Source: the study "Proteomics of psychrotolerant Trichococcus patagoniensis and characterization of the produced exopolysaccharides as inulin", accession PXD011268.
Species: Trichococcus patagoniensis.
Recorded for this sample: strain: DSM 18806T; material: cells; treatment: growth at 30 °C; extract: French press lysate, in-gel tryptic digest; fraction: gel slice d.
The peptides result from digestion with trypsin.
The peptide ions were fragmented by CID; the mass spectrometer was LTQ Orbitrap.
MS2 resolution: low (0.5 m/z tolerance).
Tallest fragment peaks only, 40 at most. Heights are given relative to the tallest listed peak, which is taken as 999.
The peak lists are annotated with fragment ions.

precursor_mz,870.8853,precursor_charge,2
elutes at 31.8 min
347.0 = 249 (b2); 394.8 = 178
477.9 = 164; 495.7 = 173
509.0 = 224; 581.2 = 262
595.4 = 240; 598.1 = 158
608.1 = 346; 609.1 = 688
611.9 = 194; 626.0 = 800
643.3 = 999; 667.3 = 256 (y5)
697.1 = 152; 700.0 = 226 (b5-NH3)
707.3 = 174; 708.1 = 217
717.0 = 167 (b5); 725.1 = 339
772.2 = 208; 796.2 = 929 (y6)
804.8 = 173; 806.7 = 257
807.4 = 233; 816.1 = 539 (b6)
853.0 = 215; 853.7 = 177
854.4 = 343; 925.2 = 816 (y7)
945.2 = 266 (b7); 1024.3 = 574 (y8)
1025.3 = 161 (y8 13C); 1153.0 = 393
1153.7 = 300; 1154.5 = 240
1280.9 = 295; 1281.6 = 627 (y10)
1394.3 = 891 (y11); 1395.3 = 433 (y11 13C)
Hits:
* WC[Carbamidomethyl]IQEVEENNYEK [very high]
Formula: C75H109N19O27S
Monoisotopic mass: 1739.7461 Da
Mass error: +5.7 ppm
Explained intensity: 43%
Cleavages seen: 6 of 12
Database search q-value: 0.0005
From protein: Mini-ribonuclease 3 (mrnC, A0A2T5IJH7)
Protein positions: 124-136
Stretches of unproven order: W1-C2, Q4-E5, N9-K13